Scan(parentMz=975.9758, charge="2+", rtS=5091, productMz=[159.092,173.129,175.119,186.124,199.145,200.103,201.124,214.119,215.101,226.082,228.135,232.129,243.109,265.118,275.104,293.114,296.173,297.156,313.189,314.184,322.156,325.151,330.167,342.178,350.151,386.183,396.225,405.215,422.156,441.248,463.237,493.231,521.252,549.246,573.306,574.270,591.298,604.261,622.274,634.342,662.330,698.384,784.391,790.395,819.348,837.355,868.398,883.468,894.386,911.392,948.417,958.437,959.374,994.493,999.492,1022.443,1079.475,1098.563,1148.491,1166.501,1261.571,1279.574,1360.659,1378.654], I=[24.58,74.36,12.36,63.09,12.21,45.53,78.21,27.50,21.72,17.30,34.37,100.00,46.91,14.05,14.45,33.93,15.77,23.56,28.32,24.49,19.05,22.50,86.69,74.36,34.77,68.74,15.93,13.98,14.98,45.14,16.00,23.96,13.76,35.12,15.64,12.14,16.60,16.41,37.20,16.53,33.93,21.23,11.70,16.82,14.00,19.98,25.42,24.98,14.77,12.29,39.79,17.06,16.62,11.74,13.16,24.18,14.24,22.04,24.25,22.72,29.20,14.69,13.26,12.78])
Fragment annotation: y2 +VN = 232.129, y5 +QNV = 573.306, b2 +SL = 201.124, b3 +E = 330.167, b4 +Y = 493.231, b5 +E = 622.274, b7 +SQ = 837.355, b8 +G = 894.386, b9 +Q = 1022.443, b10 +G = 1079.475, b11 +S = 1166.501, b12 +I = 1279.574, b13 +V = 1378.654, y2-H2O = 214.119, y2-NH3 = 215.101, y3-H2O = 313.189, b5-H2O = 604.261, b7-H2O = 819.348, b11-H2O = 1148.491, b12-H2O = 1261.571, a2 = 173.129, GQG internal = 243.109, VQN internal = 342.178, EYE internal = 422.156, VQNV internal = 441.248
Likeliest peptide: SLEYESQGQGSIVQNVVN
Estimated confidence: near certain, 99%
Mods: none
Elemental formula: C82H131N23O32
Precursor mass error: +2.0 ppm
Share of listed intensity explained: 49%
Termini: one end was not made by the enzyme
Residues whose order the peaks leave open: S1-L2, S6-Q7, Q14-V16, V17-N18

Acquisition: The sample comes from Bombyx mori. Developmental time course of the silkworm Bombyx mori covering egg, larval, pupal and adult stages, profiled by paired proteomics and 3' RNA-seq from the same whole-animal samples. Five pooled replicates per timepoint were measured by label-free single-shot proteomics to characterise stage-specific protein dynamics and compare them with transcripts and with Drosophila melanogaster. Sample details: material: whole animal; time: egg, freshly laid (white); stage: egg. Digest: trypsin. Precursors were fragmented using HCD; instrument: Orbitrap Exploris 480.